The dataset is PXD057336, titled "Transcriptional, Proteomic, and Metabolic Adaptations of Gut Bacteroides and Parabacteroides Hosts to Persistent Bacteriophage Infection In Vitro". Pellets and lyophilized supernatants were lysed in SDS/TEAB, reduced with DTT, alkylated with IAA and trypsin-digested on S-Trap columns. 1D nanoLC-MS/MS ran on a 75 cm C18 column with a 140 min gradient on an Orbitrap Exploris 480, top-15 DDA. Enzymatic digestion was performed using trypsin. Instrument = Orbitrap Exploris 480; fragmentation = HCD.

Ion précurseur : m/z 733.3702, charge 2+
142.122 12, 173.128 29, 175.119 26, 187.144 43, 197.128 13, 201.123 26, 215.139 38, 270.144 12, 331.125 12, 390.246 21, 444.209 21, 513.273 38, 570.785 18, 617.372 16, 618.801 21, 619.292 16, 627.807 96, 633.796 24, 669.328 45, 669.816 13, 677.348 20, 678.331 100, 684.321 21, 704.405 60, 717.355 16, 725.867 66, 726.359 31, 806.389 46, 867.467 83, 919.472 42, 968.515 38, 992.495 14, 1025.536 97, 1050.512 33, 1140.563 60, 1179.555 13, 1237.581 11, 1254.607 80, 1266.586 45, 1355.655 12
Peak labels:
201.123 y2-NH3
Best candidate: M[+15.9949]GQTTTGNQTVIAK
Confidence: weak